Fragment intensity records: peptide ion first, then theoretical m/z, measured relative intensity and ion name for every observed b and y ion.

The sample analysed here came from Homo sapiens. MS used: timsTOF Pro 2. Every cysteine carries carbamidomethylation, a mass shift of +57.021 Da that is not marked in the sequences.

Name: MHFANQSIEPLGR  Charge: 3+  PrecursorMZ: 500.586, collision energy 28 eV
232.140;269 = y2
269.107;726 = b2
301.131;273 = b5++
345.224;277 = y3
365.160;281 = b6++
408.677;237 = b7++
416.175;417 = b3
442.277;999 = y4
487.212;465 = b4
571.320;397 = y5
601.255;233 = b5
684.404;550 = y6
729.314;241 = b6
771.436;229 = y7
816.346;353 = b7
929.430;84 = b8

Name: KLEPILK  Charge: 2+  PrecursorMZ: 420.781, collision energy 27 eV
242.186;554 = b2
260.197;806 = y2
371.229;554 = b3
373.281;289 = y3
468.282;301 = b4
470.334;831 = y4
581.366;999 = b5
599.376;481 = y5
694.450;457 = b6
712.460;759 = y6

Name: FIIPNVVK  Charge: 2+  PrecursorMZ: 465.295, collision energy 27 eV
246.181;13 = y2
261.160;136 = b2
345.250;54 = y3
374.244;15 = b3
459.293;72 = y4
471.297;4 = b4
556.345;999 = y5
585.340;5 = b5
669.429;642 = y6
684.408;19 = b6
782.513;94 = y7
783.476;5 = b7

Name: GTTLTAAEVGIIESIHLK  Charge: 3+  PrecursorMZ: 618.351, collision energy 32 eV
260.197;529 = y2
373.208;500 = b4
397.256;529 = y3
420.253;578 = y7++
474.256;245 = b5
476.795;548 = y8++
505.306;539 = y9++
510.340;98 = y4
554.840;450 = y10++
597.372;392 = y5
619.361;490 = y11++
654.880;519 = y12++
690.398;999 = y13++
726.414;588 = y6
740.922;529 = y14++
745.373;245 = b8
797.464;401 = y15++
839.499;901 = y7
847.988;245 = y16++
898.512;196 = y17++
901.463;235 = b10
952.583;480 = y8
1009.604;264 = y9
1108.672;313 = y10
1308.752;98 = y12

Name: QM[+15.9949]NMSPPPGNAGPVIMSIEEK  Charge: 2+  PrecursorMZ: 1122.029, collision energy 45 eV
405.198;999 = y3
518.282;740 = y4
521.185;796 = b4
605.314;185 = y5
608.217;574 = b5
736.355;814 = y6
802.322;962 = b7
849.439;389 = y7
1102.581;980 = y10
1287.661;574 = y12

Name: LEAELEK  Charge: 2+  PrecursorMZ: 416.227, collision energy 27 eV
243.134;285 = b2
276.155;222 = y2
314.171;470 = b3
389.239;227 = y3
443.214;127 = b4
518.282;312 = y4
589.319;999 = y5
718.362;624 = y6

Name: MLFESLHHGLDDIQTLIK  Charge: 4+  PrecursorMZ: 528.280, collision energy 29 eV
260.197;999 = y2
474.329;771 = y4
521.243;368 = b4
526.753;719 = b9++
602.387;859 = y5
698.322;964 = b12++
715.471;508 = y6
751.920;789 = y13++
754.864;614 = b13++
830.498;491 = y7

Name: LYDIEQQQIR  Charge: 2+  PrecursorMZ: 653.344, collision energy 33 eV
277.155;543 = b2
288.203;103 = y2
392.182;999 = b3
416.262;176 = y3
505.266;272 = b4
544.320;198 = y4
634.308;81 = b5
672.379;73 = y5
801.421;816 = y6
914.505;375 = y7
1029.532;433 = y8
1192.596;73 = y9

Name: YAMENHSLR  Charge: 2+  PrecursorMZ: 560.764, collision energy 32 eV
288.203;999 = y2
366.148;500 = b3
375.235;999 = y3
495.191;250 = b4
512.294;562 = y4
626.337;479 = y5
755.379;208 = y6
886.420;541 = y7
957.457;479 = y8

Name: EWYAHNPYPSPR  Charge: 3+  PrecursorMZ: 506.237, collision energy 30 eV
272.172;410 = y2
316.129;194 = b2
344.148;163 = b5++
359.204;85 = y3
456.257;999 = y4
484.241;480 = y8++
550.230;232 = b4
619.320;349 = y5
716.373;387 = y6
801.331;225 = b6
830.416;418 = y7
967.474;170 = y8

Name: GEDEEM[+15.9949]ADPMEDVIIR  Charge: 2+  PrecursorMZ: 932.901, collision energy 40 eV
288.203;327 = y2
302.098;224 = b3
401.287;523 = y3
431.141;112 = b4
500.355;187 = y4
560.183;299 = b5
615.382;999 = y5
707.219;103 = b6
744.425;401 = y6
778.256;373 = b7
893.283;681 = b8
972.518;616 = y8
1087.545;93 = y9
1158.582;243 = y10

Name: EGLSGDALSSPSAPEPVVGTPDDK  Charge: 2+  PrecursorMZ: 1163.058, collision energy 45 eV
262.140;493 = y2
377.167;177 = y3
387.187;139 = b4
444.209;177 = b5
474.219;632 = y4
559.236;594 = b6
575.267;797 = y5
630.273;999 = b7
632.289;341 = y6
731.357;544 = y7
743.357;329 = b8
830.389;708 = b9
917.421;354 = b10
927.478;266 = y9
1014.474;278 = b11
1056.521;367 = y10
1153.573;126 = y11
1224.611;126 = y12
1408.695;936 = y14